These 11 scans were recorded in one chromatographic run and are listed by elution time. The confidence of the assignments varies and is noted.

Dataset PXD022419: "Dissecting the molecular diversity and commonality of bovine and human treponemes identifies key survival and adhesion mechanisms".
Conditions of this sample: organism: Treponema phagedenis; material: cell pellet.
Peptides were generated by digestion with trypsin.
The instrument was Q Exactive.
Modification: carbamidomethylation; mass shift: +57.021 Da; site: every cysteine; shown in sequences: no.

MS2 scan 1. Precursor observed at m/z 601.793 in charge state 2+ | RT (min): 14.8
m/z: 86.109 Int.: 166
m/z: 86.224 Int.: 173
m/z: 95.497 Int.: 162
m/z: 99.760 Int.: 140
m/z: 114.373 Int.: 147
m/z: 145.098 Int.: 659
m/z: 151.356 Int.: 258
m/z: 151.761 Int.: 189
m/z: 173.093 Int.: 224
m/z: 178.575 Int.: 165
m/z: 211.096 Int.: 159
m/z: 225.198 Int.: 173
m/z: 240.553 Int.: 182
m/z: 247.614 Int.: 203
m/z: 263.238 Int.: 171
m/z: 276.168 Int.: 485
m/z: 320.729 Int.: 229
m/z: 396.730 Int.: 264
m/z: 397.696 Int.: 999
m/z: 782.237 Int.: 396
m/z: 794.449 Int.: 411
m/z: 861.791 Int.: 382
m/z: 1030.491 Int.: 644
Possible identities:
- TALGGEGDQAQR	25%
Fragment annotation:
145.098	a2
173.093	b2
1030.491	y10

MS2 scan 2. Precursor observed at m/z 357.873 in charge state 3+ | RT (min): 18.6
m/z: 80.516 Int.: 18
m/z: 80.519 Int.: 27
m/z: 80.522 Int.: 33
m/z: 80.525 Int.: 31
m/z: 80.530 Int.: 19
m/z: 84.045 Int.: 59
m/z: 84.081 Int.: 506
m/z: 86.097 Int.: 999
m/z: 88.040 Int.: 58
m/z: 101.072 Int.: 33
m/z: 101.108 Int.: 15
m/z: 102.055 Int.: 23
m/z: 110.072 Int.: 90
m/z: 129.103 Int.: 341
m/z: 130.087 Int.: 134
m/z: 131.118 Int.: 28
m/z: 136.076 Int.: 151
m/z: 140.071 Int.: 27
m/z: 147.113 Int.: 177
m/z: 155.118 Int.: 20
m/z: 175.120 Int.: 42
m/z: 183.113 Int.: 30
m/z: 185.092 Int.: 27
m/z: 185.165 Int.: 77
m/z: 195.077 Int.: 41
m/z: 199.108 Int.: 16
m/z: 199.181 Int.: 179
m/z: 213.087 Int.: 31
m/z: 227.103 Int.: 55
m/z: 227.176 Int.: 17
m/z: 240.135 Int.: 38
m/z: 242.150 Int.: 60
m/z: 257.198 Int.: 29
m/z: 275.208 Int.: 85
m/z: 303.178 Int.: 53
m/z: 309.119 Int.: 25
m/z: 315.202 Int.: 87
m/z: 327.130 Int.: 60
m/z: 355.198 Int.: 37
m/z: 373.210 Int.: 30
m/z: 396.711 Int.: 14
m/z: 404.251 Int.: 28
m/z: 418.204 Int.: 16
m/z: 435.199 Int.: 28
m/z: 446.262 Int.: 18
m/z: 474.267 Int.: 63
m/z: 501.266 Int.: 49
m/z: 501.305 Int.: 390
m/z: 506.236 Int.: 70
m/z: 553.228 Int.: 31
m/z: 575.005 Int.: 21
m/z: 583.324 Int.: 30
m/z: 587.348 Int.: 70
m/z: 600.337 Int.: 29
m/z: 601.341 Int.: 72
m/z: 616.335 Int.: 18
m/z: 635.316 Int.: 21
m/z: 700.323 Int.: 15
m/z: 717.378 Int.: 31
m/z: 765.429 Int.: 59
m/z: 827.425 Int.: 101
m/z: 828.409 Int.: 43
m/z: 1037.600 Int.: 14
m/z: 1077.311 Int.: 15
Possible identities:
- LIQTDPEKK	99%
Fragment annotation:
84.045	imm(E-H2O)
84.081	imm(K-NH3)
86.097	imm(L/I)
88.040	imm(D)
101.072	imm(Q)
101.108	imm(K)
102.055	imm(E)
129.103	y1-H2O
130.087	y1-NH3
147.113	y1
185.092	int DP-CO
199.108	int PE-CO
199.181	a2
213.087	int DP
227.103	int PE
227.176	b2
242.150	y4-H2O 2+
257.198	y2-H2O
275.208	y2
355.198	int PEK
404.251	y3
501.305	y4
616.335	y5
717.378	y6
827.425	y7-H2O
828.409	y7-NH3

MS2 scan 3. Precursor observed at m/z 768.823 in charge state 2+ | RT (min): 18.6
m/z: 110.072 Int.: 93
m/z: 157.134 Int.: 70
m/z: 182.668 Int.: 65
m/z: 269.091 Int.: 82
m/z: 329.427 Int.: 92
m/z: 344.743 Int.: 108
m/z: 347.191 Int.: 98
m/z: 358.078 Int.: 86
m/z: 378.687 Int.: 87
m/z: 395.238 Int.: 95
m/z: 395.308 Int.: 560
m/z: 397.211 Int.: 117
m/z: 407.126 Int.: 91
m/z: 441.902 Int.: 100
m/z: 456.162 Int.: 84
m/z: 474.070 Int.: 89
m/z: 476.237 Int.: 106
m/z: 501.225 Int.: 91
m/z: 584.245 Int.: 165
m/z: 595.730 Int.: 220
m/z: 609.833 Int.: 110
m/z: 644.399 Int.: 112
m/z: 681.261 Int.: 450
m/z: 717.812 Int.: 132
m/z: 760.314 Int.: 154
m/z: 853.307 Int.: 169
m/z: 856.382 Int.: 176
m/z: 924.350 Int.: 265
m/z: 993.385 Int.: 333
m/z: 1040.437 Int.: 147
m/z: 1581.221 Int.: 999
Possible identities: not identified

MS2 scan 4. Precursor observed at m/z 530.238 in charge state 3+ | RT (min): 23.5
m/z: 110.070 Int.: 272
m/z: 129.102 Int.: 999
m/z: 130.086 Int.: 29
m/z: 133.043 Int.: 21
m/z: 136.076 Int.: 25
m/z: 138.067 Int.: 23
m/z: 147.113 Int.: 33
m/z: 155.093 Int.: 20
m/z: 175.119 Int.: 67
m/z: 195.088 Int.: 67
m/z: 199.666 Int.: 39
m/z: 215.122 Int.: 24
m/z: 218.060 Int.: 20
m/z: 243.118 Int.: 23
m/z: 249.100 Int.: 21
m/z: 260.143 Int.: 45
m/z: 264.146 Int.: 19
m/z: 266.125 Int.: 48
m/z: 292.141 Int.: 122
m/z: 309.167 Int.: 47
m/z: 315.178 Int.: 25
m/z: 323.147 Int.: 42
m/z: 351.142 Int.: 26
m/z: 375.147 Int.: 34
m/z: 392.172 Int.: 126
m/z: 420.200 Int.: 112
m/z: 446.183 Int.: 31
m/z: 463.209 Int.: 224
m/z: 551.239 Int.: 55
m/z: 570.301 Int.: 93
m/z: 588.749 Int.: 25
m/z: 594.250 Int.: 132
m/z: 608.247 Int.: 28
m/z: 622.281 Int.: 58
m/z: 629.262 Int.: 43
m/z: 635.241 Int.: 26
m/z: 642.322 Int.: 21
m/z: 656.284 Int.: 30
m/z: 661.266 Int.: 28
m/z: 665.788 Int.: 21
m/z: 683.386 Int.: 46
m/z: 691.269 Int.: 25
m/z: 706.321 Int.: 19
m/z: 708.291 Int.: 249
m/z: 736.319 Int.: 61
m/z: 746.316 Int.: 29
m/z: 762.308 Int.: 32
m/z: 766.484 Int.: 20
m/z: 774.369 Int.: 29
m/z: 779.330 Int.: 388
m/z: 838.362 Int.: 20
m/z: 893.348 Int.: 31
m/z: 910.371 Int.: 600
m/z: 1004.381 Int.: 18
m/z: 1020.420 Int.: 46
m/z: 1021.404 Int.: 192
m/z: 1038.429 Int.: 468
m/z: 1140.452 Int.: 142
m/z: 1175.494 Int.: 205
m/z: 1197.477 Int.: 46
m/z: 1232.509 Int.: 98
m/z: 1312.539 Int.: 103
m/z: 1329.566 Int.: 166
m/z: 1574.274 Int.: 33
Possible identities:
- MKPGHQMANMAGCR	99%
Fragment annotation:
110.070	imm(H)
133.043	imm(C(cam))
175.119	y1
195.088	int GH
218.060	int GC
243.118	b2-NH3
260.143	b2
266.125	int HQ
292.141	int PGH
323.147	int GHQ
375.147	y3-NH3
392.172	y3
420.200	int PGHQ
446.183	y4-NH3
463.209	y4
551.239	int PGHQM
594.250	y5
608.247	y11-NH3 2+
622.281	int PGHQMA
691.269	y6-NH3
708.291	y6
762.308	y7-NH3
779.330	y7
893.348	y8-NH3
910.371	y8
1021.404	y9-NH3
1038.429	y9
1175.494	y10
1232.509	y11
1312.539	y12-NH3
1329.566	y12

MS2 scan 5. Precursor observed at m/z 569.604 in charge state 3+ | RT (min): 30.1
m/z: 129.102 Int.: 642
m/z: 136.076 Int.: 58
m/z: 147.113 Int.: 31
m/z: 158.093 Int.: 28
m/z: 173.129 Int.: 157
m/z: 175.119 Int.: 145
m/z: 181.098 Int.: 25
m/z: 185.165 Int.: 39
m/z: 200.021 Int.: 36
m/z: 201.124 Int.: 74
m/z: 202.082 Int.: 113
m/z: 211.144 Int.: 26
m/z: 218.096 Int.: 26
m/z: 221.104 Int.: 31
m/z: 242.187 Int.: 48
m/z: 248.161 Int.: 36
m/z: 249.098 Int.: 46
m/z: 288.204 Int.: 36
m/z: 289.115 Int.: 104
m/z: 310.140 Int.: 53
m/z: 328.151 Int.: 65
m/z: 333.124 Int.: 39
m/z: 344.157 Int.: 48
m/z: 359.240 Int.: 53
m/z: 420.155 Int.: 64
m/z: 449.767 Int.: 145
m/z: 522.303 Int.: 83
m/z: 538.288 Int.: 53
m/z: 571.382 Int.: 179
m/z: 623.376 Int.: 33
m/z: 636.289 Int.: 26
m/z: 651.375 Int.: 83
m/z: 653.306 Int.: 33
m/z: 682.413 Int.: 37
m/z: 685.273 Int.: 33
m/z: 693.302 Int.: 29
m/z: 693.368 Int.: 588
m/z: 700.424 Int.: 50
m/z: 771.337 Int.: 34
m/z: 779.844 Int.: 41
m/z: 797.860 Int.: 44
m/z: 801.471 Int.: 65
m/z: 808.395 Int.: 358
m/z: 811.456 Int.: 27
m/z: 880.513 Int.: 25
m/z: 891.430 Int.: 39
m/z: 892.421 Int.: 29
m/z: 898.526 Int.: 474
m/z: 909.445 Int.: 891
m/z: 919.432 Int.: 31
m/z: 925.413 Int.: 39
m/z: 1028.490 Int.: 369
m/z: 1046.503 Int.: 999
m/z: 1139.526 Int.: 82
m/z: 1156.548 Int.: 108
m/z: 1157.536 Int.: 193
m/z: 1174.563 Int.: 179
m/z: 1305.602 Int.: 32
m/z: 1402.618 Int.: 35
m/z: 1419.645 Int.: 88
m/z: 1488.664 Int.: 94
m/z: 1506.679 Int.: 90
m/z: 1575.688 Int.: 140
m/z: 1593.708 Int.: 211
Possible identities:
- ISSNMQHTDGNYALR	99%
Fragment annotation:
136.076	imm(Y)
158.093	y1-NH3
173.129	a2
175.119	y1
201.124	b2
202.082	int SN
288.204	y2
289.115	int SSN
333.124	int SNM
359.240	y3
420.155	int SSNM
522.303	y4
653.306	y11 2+
693.368	y6
808.395	y7
891.430	y8-H2O
892.421	y8-NH3
909.445	y8
1028.490	y9-H2O
1046.503	y9
1156.548	y10-H2O
1157.536	y10-NH3
1174.563	y10
1305.602	y11
1402.618	y12-NH3
1419.645	y12
1488.664	y13-H2O
1506.679	y13
1575.688	y14-H2O
1593.708	y14
Another precursor seems to contribute: LKPTEPLITK, charge 2, m/z 570.36; its peaks: y1 147.113, b2 242.187, y2 248.161, y5 571.382, y6 700.424, y7 801.471, y8 898.526

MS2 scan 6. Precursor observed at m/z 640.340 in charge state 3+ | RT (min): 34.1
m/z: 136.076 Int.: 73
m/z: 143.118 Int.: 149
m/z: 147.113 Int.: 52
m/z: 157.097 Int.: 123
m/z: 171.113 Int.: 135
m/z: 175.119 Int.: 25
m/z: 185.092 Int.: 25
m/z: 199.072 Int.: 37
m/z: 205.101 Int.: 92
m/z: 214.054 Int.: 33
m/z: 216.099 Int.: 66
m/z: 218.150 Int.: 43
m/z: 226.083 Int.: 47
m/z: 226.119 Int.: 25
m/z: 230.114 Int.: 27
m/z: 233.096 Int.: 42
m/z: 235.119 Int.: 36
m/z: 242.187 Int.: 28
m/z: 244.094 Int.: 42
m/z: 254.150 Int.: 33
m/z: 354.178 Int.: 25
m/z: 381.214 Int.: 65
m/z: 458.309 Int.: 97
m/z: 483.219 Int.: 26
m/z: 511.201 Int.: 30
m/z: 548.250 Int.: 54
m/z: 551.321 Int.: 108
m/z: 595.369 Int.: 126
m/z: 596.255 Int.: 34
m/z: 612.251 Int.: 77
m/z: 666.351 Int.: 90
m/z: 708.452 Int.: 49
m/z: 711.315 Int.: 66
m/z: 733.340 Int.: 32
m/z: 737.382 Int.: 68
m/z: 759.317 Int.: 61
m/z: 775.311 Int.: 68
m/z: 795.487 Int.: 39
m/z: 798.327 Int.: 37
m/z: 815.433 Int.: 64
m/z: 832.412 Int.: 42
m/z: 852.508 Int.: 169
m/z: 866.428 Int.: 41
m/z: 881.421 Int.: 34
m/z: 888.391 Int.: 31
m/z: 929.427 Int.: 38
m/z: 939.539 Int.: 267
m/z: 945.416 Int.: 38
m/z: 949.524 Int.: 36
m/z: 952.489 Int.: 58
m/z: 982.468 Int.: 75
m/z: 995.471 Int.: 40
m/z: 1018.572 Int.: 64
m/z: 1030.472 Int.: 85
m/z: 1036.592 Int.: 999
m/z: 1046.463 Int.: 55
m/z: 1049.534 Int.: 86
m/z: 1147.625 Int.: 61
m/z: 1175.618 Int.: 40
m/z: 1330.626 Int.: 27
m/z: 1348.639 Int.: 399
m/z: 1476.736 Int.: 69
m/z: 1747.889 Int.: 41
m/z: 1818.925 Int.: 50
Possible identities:
- VAASLKPQQEEADGIYAK as its M+1 isotope	90%
Fragment annotation:
136.076	imm(Y)
143.118	a2
147.113	y1
171.113	b2
218.150	y2
230.114	int AAS
244.094	int ADG
354.178	int PQQ
381.214	y3
483.219	int PQQE
551.321	y5
666.351	y6
737.382	y7
866.428	y8
995.471	y9
1330.626	y12-H2O
1348.639	y12
1476.736	y13
1747.889	y16
1818.925	y17
Another precursor seems to contribute: TMTGLYTGCM[Oxidation]K, charge 2, m/z 639.78; its peaks: b2 233.096, y4 511.201, y5 612.251, y6 775.311, y7 888.391, y8 945.416, y9 1046.463

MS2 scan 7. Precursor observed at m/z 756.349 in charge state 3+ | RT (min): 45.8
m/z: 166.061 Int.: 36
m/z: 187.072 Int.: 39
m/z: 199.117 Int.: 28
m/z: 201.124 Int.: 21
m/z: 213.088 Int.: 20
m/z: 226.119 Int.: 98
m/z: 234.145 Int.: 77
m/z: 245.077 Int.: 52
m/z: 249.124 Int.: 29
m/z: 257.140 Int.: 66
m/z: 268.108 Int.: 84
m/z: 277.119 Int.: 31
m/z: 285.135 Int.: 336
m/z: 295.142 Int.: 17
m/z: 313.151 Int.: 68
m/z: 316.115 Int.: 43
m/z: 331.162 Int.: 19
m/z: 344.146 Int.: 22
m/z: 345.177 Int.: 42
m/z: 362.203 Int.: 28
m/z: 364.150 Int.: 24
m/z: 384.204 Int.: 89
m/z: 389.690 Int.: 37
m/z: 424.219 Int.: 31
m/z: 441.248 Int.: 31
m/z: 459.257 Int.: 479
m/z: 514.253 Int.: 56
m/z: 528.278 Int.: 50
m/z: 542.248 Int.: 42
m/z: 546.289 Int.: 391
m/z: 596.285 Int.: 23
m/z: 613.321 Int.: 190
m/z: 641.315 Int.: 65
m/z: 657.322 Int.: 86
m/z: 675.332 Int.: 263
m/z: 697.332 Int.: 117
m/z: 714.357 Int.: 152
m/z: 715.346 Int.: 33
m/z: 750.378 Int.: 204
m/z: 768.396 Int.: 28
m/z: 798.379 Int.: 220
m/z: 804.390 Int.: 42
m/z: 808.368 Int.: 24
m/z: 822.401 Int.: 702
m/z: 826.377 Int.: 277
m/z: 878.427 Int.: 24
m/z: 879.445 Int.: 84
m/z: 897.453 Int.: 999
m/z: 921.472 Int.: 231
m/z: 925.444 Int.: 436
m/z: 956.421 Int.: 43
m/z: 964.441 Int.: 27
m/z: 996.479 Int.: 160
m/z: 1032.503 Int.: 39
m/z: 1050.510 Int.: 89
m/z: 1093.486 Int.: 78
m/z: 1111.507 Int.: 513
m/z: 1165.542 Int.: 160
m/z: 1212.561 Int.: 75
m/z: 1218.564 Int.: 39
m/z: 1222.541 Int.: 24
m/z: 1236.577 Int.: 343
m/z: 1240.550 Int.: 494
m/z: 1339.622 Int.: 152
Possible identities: no reliable match

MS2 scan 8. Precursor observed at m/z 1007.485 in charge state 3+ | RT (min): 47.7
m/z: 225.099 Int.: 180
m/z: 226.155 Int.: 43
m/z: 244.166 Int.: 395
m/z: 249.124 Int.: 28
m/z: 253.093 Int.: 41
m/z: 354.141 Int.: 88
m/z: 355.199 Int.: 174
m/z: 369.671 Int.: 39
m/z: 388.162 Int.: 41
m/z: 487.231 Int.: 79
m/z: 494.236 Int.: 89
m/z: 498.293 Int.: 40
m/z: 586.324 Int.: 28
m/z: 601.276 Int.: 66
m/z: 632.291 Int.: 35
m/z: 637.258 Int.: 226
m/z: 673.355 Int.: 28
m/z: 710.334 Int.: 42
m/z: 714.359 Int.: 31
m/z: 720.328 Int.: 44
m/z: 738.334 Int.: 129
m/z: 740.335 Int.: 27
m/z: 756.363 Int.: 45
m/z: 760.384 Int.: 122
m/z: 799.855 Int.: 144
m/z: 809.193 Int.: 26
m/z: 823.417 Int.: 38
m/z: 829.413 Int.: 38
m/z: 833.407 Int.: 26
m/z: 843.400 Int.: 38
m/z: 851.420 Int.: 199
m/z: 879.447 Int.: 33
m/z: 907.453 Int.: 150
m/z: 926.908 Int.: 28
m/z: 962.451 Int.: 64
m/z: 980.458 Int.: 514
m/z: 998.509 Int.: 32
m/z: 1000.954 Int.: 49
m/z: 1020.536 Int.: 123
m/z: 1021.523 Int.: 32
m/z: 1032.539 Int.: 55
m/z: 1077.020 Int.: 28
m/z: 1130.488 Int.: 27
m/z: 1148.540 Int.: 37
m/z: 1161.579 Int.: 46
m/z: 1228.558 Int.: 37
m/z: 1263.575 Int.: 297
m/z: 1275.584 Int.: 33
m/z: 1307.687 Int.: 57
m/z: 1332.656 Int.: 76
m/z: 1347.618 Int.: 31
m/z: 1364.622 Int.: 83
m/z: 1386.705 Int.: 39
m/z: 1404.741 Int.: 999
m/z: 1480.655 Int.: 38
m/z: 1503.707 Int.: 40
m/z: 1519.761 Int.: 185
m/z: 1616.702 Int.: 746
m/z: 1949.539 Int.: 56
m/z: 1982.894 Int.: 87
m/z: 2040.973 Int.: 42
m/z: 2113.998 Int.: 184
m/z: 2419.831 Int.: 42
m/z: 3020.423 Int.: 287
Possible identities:
- HSYVNHLEPADTHDPSSILFSSNVEPK	99%
Fragment annotation:
225.099	b2
226.155	y2-H2O
244.166	y2
253.093	int HD
354.141	int DTH
355.199	y3-H2O
369.671	b6 2+
388.162	b3
487.231	b4
494.236	int NHLE
498.293	int PSSIL
586.324	y5
601.276	b5
632.291	b11 2+
637.258	int PADTHD
673.355	y6
710.334	a6
720.328	b6-H2O
738.334	b6
760.384	y7
799.855	b14-H2O 2+
823.417	a7
833.407	b7-H2O
851.420	b7
879.447	y16 2+
907.453	y8
962.451	b8-H2O
980.458	b8
1000.954	b18 2+
1020.536	y9
1077.020	y20-NH3 2+
1148.540	b10
1263.575	b11
1307.687	y12
1364.622	b12
1404.741	y13
1519.761	y14
1616.702	b14
1982.894	b18-H2O
2040.973	y19
2113.998	b19

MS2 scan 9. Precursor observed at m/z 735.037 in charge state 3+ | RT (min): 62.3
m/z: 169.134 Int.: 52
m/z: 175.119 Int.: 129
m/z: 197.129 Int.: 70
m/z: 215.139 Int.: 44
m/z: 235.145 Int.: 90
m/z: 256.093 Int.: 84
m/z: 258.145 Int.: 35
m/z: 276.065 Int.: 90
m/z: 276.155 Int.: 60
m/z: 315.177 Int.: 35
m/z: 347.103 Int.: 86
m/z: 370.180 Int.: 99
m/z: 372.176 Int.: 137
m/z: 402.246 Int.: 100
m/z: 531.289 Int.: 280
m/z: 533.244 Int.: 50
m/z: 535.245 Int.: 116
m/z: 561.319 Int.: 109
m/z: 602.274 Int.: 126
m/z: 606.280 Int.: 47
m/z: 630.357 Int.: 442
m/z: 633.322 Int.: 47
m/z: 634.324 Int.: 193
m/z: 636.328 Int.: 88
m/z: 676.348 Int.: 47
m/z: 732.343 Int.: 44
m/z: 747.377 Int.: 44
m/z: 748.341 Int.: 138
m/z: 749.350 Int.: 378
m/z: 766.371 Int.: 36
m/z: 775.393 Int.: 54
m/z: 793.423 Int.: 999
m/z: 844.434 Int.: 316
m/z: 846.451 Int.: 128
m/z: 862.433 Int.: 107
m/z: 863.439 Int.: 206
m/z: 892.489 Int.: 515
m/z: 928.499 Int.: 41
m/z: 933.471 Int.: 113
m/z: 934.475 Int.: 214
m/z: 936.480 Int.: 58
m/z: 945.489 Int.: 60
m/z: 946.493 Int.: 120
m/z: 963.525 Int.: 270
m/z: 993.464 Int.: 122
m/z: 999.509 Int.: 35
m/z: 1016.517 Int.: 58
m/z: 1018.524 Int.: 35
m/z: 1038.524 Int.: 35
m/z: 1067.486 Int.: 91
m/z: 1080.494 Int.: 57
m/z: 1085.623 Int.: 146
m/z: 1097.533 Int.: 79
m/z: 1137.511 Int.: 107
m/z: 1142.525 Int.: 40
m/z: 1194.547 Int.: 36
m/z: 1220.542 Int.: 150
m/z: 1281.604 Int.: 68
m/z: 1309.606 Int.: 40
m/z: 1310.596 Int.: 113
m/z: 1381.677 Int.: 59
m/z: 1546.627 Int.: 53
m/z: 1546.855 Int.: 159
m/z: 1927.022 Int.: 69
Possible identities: no confident match

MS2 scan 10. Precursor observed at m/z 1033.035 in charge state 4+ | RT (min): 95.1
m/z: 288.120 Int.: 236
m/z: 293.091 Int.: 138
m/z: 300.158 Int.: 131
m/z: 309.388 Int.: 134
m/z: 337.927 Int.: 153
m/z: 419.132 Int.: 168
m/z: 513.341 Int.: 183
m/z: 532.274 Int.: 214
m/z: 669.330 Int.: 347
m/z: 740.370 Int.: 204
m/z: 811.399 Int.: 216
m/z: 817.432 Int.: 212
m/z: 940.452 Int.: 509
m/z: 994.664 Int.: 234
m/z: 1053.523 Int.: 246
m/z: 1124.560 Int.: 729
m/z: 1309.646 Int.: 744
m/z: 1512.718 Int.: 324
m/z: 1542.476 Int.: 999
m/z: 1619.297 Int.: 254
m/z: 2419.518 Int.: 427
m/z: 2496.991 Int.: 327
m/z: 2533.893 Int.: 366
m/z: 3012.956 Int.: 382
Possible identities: unknown

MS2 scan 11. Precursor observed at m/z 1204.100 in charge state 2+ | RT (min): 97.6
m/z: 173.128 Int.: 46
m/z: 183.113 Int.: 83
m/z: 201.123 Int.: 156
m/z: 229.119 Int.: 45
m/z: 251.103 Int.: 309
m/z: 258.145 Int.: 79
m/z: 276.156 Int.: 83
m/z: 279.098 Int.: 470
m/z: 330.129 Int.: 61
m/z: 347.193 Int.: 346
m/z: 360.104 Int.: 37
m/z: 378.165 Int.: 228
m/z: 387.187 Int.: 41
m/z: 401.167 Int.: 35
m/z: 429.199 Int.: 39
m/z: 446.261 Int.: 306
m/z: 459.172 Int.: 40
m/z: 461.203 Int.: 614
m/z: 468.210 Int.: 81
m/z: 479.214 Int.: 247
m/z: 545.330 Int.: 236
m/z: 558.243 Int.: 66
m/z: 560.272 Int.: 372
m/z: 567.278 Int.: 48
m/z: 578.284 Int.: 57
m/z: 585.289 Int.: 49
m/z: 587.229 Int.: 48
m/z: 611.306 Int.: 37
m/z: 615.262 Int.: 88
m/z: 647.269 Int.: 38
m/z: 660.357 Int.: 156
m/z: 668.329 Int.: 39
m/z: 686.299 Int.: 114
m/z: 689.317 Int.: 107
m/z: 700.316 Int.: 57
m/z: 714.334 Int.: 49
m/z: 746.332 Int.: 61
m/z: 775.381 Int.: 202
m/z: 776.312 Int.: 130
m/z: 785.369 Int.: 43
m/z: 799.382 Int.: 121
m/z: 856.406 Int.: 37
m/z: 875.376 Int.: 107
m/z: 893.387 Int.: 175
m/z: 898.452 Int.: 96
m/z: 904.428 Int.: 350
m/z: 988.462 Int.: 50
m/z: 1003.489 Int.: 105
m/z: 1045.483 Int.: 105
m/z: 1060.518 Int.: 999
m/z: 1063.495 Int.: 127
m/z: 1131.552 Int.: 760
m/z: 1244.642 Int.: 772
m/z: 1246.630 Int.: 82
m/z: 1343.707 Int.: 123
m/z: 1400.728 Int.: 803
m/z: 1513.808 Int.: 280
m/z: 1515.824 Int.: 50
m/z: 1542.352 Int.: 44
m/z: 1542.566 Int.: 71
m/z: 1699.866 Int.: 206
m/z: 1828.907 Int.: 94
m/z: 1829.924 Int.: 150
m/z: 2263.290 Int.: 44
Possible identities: unidentified
A peptide near this m/z would explain some peaks: DYVTVEGELGVLAGVEDDVVAEK, charge 2, m/z 1203.60; its peaks: y2 276.156, b2 279.098, y3 347.193, b3 378.165, y4 446.261, b4 479.214, y5 545.330, b5 578.284, y6 660.357, y7 775.381, b8 893.387, y8 904.428, y9 1003.489, y10 1060.518, b10 1063.495, y11 1131.552, y12 1244.642, y13 1343.707, y14 1400.728, y15 1513.808, y17 1699.866, y18 1828.907